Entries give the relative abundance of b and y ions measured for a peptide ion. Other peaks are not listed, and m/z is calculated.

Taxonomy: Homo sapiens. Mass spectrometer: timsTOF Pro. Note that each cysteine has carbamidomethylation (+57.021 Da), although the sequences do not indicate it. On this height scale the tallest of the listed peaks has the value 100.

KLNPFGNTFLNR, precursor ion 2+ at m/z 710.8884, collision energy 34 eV
289.162 88 y2
356.229 38 b3
402.246 14 y3
549.314 66 y4
600.350 42 b5
650.362 40 y5
657.372 45 b6
764.405 14 y6
821.426 61 y7
968.495 7 y8
1019.531 24 b9
1065.548 100 y9
1132.615 20 b10
1179.591 44 y10
1246.658 42 b11
1292.675 66 y11

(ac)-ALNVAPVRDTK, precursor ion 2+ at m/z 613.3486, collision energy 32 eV
227.139 58 b2
248.160 51 y2
341.182 100 b3
440.250 20 b4
511.287 44 b5
519.289 15 y4
715.410 57 y6
786.447 49 y7
863.510 39 b8
885.515 7 y8
978.537 15 b9
999.558 15 y9

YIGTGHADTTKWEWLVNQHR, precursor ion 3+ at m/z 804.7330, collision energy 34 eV
476.759 49 y7^2
554.279 97 y4
653.348 46 y5
766.432 41 y6
799.415 100 y12^2
823.884 33 b14^2
892.447 62 y14^2
989.488 11 y16^2
1051.010 93 b18^2
1068.522 90 y18^2
1081.554 23 y8
1460.680 23 b13

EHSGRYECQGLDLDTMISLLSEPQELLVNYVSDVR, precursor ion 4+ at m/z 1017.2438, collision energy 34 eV
274.187 56 y2
389.214 59 y3
426.714 100 y7^2
476.246 78 y4
476.248 81 y8^2
575.315 31 y5
589.332 10 y10^2
738.378 58 y6
766.409 81 y13^2
830.855 19 b14^2
830.931 9 y14^2
852.421 41 y7
946.899 59 b16^2
951.489 67 y8
987.531 42 y17^2
1003.441 21 b17^2
1046.957 58 b18^2
1064.573 57 y9
1103.499 58 b19^2
1160.041 64 b20^2
1268.078 9 b22^2
1445.155 12 b25^2
1531.812 27 y13

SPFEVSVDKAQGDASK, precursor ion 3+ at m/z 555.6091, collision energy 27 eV
305.182 25 y3
332.160 67 b3
338.667 14 y7^2
402.714 54 y8^2
420.209 43 y4
460.228 78 y9^2
461.203 46 b4
477.230 25 y5
509.762 56 y10^2
530.769 23 b10^2
553.278 100 y11^2
560.271 52 b5
602.812 59 y12^2
605.289 32 y6
623.309 9 b12^2
647.304 25 b6
667.333 48 y13^2
676.326 52 y7
740.868 78 y14^2
804.421 50 y8
919.448 44 y9
1018.516 34 y10
1105.548 30 y11

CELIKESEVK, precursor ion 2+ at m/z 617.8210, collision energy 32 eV
246.181 79 y2
290.081 88 b2
375.224 65 y3
403.165 100 b3
462.256 35 y4
516.249 76 b4
591.298 53 y5
644.344 38 b5
719.393 99 y6
832.477 10 y7
860.418 10 b7
945.562 66 y8
989.461 49 b8
1074.604 60 y9

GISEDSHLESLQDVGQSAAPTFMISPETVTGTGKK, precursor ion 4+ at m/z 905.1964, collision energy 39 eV
484.720 32 b9^2
502.214 22 b5
509.282 48 y10^2
528.236 98 b10^2
552.798 28 y11^2
591.346 22 y6
648.807 83 b12^2
690.414 53 y7
706.320 87 b13^2
726.305 24 b7
748.395 26 y14^2
755.855 94 b14^2
784.365 53 b15^2
791.462 33 y8
839.389 13 b8
847.445 23 y16^2
882.964 36 y17^2
891.911 34 b17^2
918.482 11 y18^2
961.998 35 y19^2
968.432 28 b9
1017.557 26 y10
1026.027 11 y20^2
1054.538 100 y21^2
1055.464 24 b10
1104.073 54 y22^2
1104.589 55 y11
1161.586 22 y23^2
1168.548 23 b11
1217.674 22 y12
1296.607 22 b12
1348.714 44 y13
1411.634 54 b13
1495.782 9 y14
1510.702 29 b14
1567.724 9 b15
1693.883 74 y16

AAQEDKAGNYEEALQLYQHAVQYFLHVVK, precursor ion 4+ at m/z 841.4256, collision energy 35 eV
345.250 68 y3
400.183 34 b4
443.207 41 b9^2
453.266 53 y7^2
482.309 32 y4
515.210 50 b5
517.295 66 y8^2
524.738 41 b10^2
589.260 50 b11^2
595.393 100 y5
643.305 31 b6
653.781 76 b12^2
670.877 98 y11^2
689.299 44 b13^2
734.907 22 y12^2
742.461 36 y6
745.842 32 b14^2
771.363 30 b8
816.438 96 y13^2
872.980 32 y14^2
885.406 46 b9
905.524 21 y7
937.010 68 y15^2
993.552 54 y16^2
1029.070 30 y17^2
1033.583 10 y8
1048.469 9 b10
1093.591 10 y18^2
1132.651 19 y9
1158.113 36 y19^2
1165.556 41 b21^2
1203.688 43 y10
1239.644 12 y20^2
1306.555 37 b12
1311.117 19 b23^2
1340.747 9 y11
1377.592 50 b13